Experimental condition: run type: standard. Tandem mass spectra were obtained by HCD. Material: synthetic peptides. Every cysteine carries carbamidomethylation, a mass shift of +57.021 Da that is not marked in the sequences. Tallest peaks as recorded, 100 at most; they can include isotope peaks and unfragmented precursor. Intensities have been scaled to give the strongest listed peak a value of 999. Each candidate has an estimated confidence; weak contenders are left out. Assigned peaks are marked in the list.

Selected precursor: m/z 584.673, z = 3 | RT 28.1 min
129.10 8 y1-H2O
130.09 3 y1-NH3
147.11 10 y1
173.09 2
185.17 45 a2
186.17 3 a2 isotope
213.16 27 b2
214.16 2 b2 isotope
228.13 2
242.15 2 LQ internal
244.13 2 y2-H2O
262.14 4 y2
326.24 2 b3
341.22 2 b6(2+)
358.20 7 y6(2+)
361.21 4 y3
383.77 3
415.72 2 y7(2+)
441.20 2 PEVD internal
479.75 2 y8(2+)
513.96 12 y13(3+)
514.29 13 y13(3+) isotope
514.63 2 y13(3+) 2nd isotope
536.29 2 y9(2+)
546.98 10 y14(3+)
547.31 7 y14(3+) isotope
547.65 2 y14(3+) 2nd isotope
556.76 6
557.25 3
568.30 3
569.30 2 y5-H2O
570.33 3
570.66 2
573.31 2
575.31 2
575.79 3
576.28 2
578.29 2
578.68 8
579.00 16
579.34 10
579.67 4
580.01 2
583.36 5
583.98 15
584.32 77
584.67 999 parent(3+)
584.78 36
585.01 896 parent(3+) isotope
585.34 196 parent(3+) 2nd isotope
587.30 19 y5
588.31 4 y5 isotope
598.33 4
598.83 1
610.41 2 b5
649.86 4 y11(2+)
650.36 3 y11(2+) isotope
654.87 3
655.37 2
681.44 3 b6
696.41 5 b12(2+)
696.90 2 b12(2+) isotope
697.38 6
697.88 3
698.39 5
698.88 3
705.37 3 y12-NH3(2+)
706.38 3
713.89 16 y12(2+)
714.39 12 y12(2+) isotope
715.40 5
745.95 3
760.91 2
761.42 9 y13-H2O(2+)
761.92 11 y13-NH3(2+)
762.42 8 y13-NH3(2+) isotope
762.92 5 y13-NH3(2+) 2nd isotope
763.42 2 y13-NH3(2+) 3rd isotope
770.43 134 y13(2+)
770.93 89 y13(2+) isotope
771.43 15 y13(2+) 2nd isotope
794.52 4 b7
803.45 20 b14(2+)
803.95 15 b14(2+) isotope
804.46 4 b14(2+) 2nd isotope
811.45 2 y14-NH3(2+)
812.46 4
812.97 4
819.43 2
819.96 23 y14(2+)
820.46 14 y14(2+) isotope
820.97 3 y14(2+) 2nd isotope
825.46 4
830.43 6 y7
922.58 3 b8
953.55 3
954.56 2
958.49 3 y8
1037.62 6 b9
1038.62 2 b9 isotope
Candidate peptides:
#1 LVLQRALQDKPEVDK: 0.99
Share of listed intensity explained: 91%
Precursor neutral mass: 1750.997 Da
Order taken from the database: P11-E12